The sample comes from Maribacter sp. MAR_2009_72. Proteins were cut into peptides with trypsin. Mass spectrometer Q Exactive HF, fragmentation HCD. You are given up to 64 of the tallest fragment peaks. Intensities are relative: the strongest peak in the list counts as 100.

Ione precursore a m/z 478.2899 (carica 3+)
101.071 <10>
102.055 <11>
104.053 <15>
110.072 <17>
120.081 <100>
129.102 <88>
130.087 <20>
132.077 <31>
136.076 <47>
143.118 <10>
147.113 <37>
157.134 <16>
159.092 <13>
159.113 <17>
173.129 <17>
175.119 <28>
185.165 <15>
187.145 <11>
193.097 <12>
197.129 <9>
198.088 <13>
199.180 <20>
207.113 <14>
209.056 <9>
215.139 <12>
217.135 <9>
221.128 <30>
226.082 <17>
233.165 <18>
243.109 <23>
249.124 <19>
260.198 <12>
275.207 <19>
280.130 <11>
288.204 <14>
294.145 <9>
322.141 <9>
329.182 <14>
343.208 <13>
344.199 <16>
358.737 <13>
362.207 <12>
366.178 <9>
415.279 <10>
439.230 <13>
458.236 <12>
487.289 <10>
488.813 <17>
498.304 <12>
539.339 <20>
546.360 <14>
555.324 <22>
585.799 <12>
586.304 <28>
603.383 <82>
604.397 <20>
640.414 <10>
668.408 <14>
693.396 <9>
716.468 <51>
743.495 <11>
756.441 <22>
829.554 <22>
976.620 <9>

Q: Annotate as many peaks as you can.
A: 101.071: imm Q | 120.081: imm F | 129.102: y1-18 | 130.087: y1-17 | 147.113: y1 | 226.082: b2-17 | 243.109: b2 | 275.207: y2 | 329.182: internal LGSA | 344.199: internal LTF-18 | 358.737: y7(2+) | 362.207: internal LTF | 415.279: y8(2+) | 439.230: b4-18 | 488.813: y9(2+) | 539.339: y10(2+) | 546.360: y5 | 586.304: b5-18 | 603.383: y6 | 716.468: y7 | 829.554: y8 | 976.620: y9

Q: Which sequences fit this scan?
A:
1. NQLTFLLGSALKK, probability 99%

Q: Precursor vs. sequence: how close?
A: The computed m/z is 478.2889; the error is therefore +2.0 ppm.